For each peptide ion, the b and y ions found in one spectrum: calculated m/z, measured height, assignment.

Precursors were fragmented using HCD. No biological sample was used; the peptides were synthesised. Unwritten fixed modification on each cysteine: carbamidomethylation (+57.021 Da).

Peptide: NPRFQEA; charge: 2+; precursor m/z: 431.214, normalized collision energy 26
moz 643.331 int 1.00 ion b5; moz 772.374 int 0.36 ion b6
moz 386.690 int 0.34 ion b6^2; moz 747.378 int 0.32 ion y6
moz 374.193 int 0.31 ion y6^2; moz 322.169 int 0.29 ion b5^2
moz 515.273 int 0.23 ion b4; moz 368.204 int 0.20 ion b3
moz 219.098 int 0.14 ion y2; moz 650.326 int 0.14 ion y5
moz 347.156 int 0.06 ion y3; moz 258.140 int 0.05 ion b4^2

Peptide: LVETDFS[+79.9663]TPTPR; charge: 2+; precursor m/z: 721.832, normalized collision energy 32
moz 213.160 int 1.00 ion b2; moz 470.272 int 0.82 ion y4
moz 272.172 int 0.36 ion y2; moz 571.320 int 0.33 ion y5
moz 1230.504 int 0.23 ion y10; moz 342.202 int 0.18 ion b3
moz 1101.461 int 0.17 ion y9; moz 738.318 int 0.16 ion y6
moz 1000.414 int 0.15 ion y8; moz 175.119 int 0.13 ion y1
moz 885.387 int 0.10 ion y7

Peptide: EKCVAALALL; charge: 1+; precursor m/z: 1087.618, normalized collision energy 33
moz 843.439 int 1.00 ion b8; moz 418.175 int 0.96 ion b3
moz 772.402 int 0.86 ion b7; moz 258.145 int 0.75 ion b2
moz 659.318 int 0.57 ion b6; moz 517.244 int 0.49 ion b4
moz 588.281 int 0.42 ion b5; moz 956.523 int 0.38 ion b9

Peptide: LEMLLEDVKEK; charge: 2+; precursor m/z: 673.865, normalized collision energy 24
moz 552.802 int 1.00 ion y9^2; moz 243.134 int 0.93 ion b2
moz 860.472 int 0.90 ion y7; moz 747.388 int 0.66 ion y6
moz 1104.597 int 0.65 ion y9; moz 374.174 int 0.56 ion b3
moz 973.556 int 0.47 ion y8; moz 487.258 int 0.32 ion b4
moz 617.323 int 0.30 ion y10^2; moz 618.346 int 0.22 ion y5
moz 503.319 int 0.17 ion y4; moz 600.343 int 0.13 ion b5
moz 276.155 int 0.12 ion y2; moz 404.250 int 0.11 ion y3
moz 729.385 int 0.10 ion b6; moz 147.113 int 0.09 ion y1
moz 1200.618 int 0.09 ion b10; moz 844.412 int 0.08 ion b7
moz 1233.640 int 0.07 ion y10; moz 943.480 int 0.06 ion b8
moz 1071.575 int 0.02 ion b9; moz 430.740 int 0.01 ion y7^2

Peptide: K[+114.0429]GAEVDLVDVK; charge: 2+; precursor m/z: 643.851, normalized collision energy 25
moz 246.181 int 1.00 ion y2; moz 1041.521 int 0.87 ion b9
moz 987.536 int 0.65 ion y9; moz 1044.557 int 0.58 ion y10
moz 916.499 int 0.51 ion y8; moz 361.208 int 0.49 ion y3
moz 371.204 int 0.45 ion b3; moz 688.388 int 0.44 ion y6
moz 787.456 int 0.43 ion y7; moz 926.494 int 0.39 ion b8
moz 147.113 int 0.36 ion y1; moz 599.315 int 0.36 ion b5
moz 500.246 int 0.35 ion b4; moz 573.361 int 0.35 ion y5
moz 714.342 int 0.32 ion b6; moz 1140.589 int 0.32 ion b10
moz 300.167 int 0.28 ion b2; moz 827.426 int 0.27 ion b7
moz 460.277 int 0.19 ion y4; moz 521.264 int 0.11 ion b9^2
moz 414.217 int 0.03 ion b7^2; moz 463.751 int 0.03 ion b8^2
moz 570.798 int 0.03 ion b10^2

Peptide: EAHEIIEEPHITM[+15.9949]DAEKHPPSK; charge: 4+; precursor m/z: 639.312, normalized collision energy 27
moz 535.268 int 1.00 ion y14^3; moz 428.250 int 0.67 ion y4
moz 447.246 int 0.33 ion y8^2; moz 822.399 int 0.33 ion b7
moz 685.343 int 0.28 ion y12^2; moz 802.398 int 0.28 ion y14^2
moz 951.442 int 0.28 ion b8; moz 338.146 int 0.22 ion b3
moz 467.188 int 0.22 ion b4; moz 580.273 int 0.22 ion b5
moz 658.991 int 0.22 ion y17^3; moz 565.309 int 0.17 ion y5
moz 621.297 int 0.17 ion y16^3; moz 628.801 int 0.17 ion y11^2
moz 693.357 int 0.17 ion b6; moz 803.378 int 0.17 ion b21^3
moz 831.377 int 0.17 ion b14^2; moz 931.417 int 0.17 ion b16^2
moz 147.113 int 0.11 ion y1; moz 283.158 int 0.11 ion y5^2
moz 696.686 int 0.11 ion y18^3; moz 739.700 int 0.11 ion y19^3
moz 785.386 int 0.11 ion y20^3; moz 866.896 int 0.11 ion b15^2
moz 987.983 int 0.11 ion y17^2; moz 331.198 int 0.06 ion y3
moz 502.917 int 0.06 ion y13^3; moz 578.277 int 0.06 ion y10^2
moz 593.280 int 0.06 ion b10^2; moz 649.822 int 0.06 ion b11^2
moz 709.665 int 0.06 ion b18^3; moz 753.872 int 0.06 ion y13^2
moz 995.465 int 0.06 ion b17^2